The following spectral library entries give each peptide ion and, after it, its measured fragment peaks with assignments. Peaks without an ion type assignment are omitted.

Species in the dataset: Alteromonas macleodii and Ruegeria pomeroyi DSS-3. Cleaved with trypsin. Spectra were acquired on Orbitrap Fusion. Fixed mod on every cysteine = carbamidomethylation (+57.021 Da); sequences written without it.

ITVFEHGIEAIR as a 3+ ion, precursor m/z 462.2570
158.092 ... 0.08 "y1-17"
171.113 ... 0.03 "internal-GI"
173.128 ... 0.44 "internal-TV-28"
175.119 ... 0.36 "y1"
183.112 ... 0.22 "internal-TV-18"
187.144 ... 0.34 "a2"
195.087 ... 0.07 "internal-HG"
197.128 ... 0.09 "b2-18"
201.123 ... 0.25 "internal-TV"
215.139 ... 0.17 "b2"
219.149 ... 0.19 "internal-VF-28"
247.144 ... 0.10 "internal-VF"
249.097 ... 0.08 "internal-EH-18"
249.123 ... 0.07 "internal-FE-28"
267.108 ... 0.09 "internal-EH"
271.176 ... 0.04 "y2-17"
277.118 ... 0.09 "internal-FE"
324.129 ... 0.03 "internal-EHG"
348.191 ... 0.06 "internal-TVF"
359.239 ... 0.18 "y3"
371.192 ... 0.04 "internal-GIEA"
396.166 ... 0.04 "internal-FEH-18"
398.226 ... 0.78 "y7^2"
414.176 ... 0.10 "internal-FEH"
453.743 ... 0.15 "y8-18^2"
488.282 ... 0.19 "y4"
536.282 ... 0.37 "y9^2"
585.816 ... 0.20 "y10^2"
601.366 ... 0.14 "y5"
627.331 ... 0.03 "y11-18^2"
636.339 ... 0.16 "y11^2"
658.386 ... 1.00 "y6"
795.445 ... 0.51 "y7"
906.478 ... 0.04 "y8-18"
924.487 ... 0.28 "y8"
1071.556 ... 0.27 "y9"
P(correct): 0.99

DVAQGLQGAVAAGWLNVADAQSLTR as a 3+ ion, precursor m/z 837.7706
159.092 ... 0.76 "Imm-W"
175.119 ... 0.25 "y1"
186.087 ... 0.05 "internal-QG"
186.124 ... 0.11 "y3-18^2"
187.108 ... 0.36 "a2"
200.103 ... 0.12 "internal-AQ"
214.119 ... 0.05 "internal-NV"
215.103 ... 0.32 "b2"
228.134 ... 0.14 "internal-LN"
242.149 ... 0.06 "internal-LQ"
244.108 ... 0.13 "internal-GW"
257.125 ... 0.09 "internal-AQG"
258.107 ... 0.16 "internal-ADA"
276.166 ... 0.13 "y2"
286.140 ... 0.18 "b3"
299.171 ... 0.13 "internal-VAQ"
356.192 ... 0.09 "internal-VAQG"
414.203 ... 0.09 "b4"
427.230 ... 0.05 "internal-QGLQ"
471.222 ... 0.13 "b5"
476.283 ... 0.13 "y4"
584.302 ... 0.13 "b6"
604.339 ... 0.11 "y5"
675.378 ... 0.42 "y6"
712.370 ... 0.10 "b7"
769.388 ... 0.05 "b8"
790.407 ... 0.38 "y7"
840.421 ... 0.09 "b9"
861.441 ... 1.00 "y8"
922.471 ... 0.09 "b10-17"
939.488 ... 0.13 "b10"
960.512 ... 0.26 "y9"
1057.533 ... 0.09 "y10-17"
1074.554 ... 0.62 "y10"
1138.600 ... 0.18 "b13"
1187.649 ... 0.30 "y11"
1373.708 ... 0.08 "y12"
1430.744 ... 0.05 "y13"
1431.742 ... 0.09 "y13 M+1"
P(correct): 0.99